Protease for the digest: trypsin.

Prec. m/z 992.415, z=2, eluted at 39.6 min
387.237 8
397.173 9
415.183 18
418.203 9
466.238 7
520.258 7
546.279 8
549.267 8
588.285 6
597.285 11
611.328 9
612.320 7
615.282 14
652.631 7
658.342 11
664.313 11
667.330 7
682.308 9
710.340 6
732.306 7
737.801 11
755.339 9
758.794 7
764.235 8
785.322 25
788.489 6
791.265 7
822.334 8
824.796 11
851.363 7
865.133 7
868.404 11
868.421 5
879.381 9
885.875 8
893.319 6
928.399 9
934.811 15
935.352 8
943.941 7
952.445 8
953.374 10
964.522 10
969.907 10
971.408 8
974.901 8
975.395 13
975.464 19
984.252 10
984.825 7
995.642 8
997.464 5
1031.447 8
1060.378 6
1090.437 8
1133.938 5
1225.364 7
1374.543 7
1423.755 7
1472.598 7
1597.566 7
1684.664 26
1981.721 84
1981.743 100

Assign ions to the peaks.
y12 (1684.664), y11++ (785.322), b4 (415.183), y6 (868.404), y5-H2O (664.313), b8 (953.374), b4-H2O (397.173), y3 (418.203), y5 (682.308), b8-H2O (935.352), y7 (1031.447), y10 (1472.598), y6-NH3 (851.363), b7 (710.340)

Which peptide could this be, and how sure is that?
EGIDPTPY[+79.9663]YWYTDQR
Conf.: 95%
Not ruled out: none close

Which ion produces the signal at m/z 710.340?
The ion at m/z 710.340 is b7, corresponding to the first 7 residues (EGIDPTP), charge 1+.

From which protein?
Asparagine--tRNA ligase, cytoplasmic (NARS1, O43776), residues 492 to 506.

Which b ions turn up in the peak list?
b4, b7 and b8.